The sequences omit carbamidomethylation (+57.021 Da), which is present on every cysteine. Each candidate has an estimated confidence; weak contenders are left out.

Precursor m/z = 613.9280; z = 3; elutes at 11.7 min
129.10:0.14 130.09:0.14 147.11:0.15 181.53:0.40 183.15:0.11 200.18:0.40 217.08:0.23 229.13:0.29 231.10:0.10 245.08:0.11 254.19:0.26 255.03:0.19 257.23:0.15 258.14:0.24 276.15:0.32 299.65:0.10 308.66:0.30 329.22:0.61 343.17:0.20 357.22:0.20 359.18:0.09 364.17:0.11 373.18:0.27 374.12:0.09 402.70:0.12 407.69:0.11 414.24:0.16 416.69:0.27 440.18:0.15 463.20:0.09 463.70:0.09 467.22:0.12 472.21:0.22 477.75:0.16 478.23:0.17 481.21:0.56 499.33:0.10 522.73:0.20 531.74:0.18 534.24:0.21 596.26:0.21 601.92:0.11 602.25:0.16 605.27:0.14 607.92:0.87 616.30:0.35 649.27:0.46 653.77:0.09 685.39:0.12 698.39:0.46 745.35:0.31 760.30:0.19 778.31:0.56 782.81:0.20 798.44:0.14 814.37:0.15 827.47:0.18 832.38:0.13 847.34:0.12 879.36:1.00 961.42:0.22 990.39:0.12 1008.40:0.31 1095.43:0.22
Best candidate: KRSEDESETEDEEEK
Match confidence: 99%
Monoisotopic mass: 1838.7654 Da; Matched intensity: 65%; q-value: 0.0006; Source protein: DNA replication licensing factor MCM3 (MCM3, P25205); Location: 666-680; Taxon: Homo sapiens
Fragment assignments: 879.36: y7; 607.92: parent-H2O 3+; 778.31: y6; 481.21: b8 2+; 649.27: y5; 616.30: b5; 276.15: y2; 745.35: b6; 1008.40: y8; 308.66: b5 2+; 416.69: b7 2+; 373.18: b6 2+; 258.14: y2-H2O; 217.08: internal-SE; 1095.43: y9; 961.42: b8; 472.21: b8-H2O 2+; 596.26: b10 2+; 534.24: y4; 782.81: b13 2+; 522.73: b9-H2O 2+; 760.30: y6-H2O; 531.74: b9 2+; 440.18: y7 2+; 147.11: y1; 814.37: b7-H2O; 129.10: y1-H2O; 130.09: y1-NH3; 832.38: b7; 847.34: b14 2+; 990.39: y8-H2O; 407.69: b7-H2O 2+; 364.17: b6-H2O 2+; 245.08: internal-ED; 299.65: b5-H2O 2+; 231.10: internal-ET; 653.77: b11 2+; 374.12: internal-EDE

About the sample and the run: Source species: Homo sapiens. The study improves an in vivo crosslinking mass spectrometry workflow using the azide-tagged crosslinker DSBSO, combining affinity enrichment on DBCO magnetic beads with size exclusion chromatography to map protein-protein interactions. Whole K562 cells or their nuclear extracts were crosslinked in replicates, and several SEC fractions per sample were analysed by LC-MS. The sample: strain: K562; material: whole cells; treatment: in vivo crosslinking with DSBSO; dose: 2 mM DSBSO; extract: DBCO bead affinity enrichment of crosslinked peptides, size exclusion fractionation; fraction: SEC fraction 10. Cleavage enzyme: trypsin. Fragment spectra were generated by HCD and measured on Orbitrap Eclipse.